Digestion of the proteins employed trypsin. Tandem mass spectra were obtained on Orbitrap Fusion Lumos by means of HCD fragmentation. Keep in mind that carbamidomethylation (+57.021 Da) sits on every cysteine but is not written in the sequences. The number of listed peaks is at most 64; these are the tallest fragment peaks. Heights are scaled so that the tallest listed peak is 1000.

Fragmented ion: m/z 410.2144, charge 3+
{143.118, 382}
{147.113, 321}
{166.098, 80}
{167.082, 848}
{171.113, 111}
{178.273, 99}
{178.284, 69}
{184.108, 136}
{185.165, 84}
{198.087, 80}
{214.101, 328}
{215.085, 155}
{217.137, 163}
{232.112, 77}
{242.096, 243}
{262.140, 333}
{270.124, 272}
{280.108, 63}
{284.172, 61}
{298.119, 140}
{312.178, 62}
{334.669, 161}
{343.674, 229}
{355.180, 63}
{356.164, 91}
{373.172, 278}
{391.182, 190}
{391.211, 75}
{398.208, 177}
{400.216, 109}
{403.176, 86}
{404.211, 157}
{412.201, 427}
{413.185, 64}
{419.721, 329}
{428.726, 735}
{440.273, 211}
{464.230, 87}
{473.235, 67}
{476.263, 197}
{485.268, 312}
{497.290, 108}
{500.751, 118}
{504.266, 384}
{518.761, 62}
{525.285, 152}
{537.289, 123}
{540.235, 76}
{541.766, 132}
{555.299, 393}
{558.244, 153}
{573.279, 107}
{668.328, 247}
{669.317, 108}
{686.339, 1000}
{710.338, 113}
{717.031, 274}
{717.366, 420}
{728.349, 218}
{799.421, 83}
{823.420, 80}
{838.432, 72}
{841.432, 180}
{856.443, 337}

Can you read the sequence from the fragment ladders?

Precursor at m/z 410.2144 and 3+, hence neutral mass 1227.621 Da.

The y-ion series, read from the C-terminus, with a start of 19.018 (water plus a proton):
y1 147.113: +128.095 = K
y2 284.172: +137.059 = H
y3 440.273: +156.101 = R
y4 555.299: +115.026 = D
y5 686.339: +131.040 = M
y6 799.421: +113.082 = L/I
y7 856.443: +57.022 = G
Step from the final y ion to the whole peptide (MH+): 372.19 = residues not identified by this step

Result: [372.19 Da]GLMDRHK, incomplete where a mass is shown. L = Leu or Ile.

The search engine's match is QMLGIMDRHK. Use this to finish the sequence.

- QML: calculated 372.183, observed 372.19
Calculated mass 1227.622 Da; observed 1227.621 Da.

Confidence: 99%
Annotation: y1 (147.113), y2 (284.172), y3 (440.273), y4 (555.299), y5 (686.339), y5^2+ (343.674), y6 (799.421), y6^2+ (400.216), y7 (856.443), y7^2+ (428.726), y8^2+ (485.268), b8^2+ (473.235), b9^2+ (541.766), y4-H2O (537.289), y5-H2O (668.328), y5-NH3 (669.317), y5-H2O^2+ (334.669), y6-H2O^2+ (391.211), y7-H2O (838.432), y7-H2O^2+ (419.721), y8-H2O^2+ (476.263), b2-H2O (242.096), b3-H2O (355.180), b3-NH3 (356.164), b4-H2O (412.201), b4-NH3 (413.185), b5-H2O (525.285), b8-H2O^2+ (464.230), a2 (232.112), parent-H2O^3+ (404.211), internal LG-CO (143.118), internal LG (171.113), internal MDR (403.176), internal MDRH (540.235)